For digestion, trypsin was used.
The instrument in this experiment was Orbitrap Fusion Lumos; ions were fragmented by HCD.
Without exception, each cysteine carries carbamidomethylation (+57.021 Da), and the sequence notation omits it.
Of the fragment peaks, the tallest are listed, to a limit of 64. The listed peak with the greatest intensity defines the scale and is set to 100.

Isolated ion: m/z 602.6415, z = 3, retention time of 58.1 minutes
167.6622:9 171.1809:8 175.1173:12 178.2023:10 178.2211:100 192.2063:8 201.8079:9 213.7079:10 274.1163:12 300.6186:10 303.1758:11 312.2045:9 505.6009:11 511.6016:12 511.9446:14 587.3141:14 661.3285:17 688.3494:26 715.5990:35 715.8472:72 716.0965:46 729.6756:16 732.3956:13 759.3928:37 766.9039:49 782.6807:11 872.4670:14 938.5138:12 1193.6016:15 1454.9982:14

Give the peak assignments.
y1+ +R at 175.12, y2+ +Q at 303.18, y4+ +FH at 587.31, y5+ +T at 688.35, y6+ +A at 759.39, y7+ +L at 872.47, y10+ +GTY at 1193.60, y12++ +PK[+114.0429] at 766.90, y12+++ at 511.60, b2+ +WS at 274.12, int. PK[+114.0429]GTY at 661.33

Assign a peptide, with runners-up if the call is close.
1. WSPK[+114.0429]GTYLATFHQR: 99%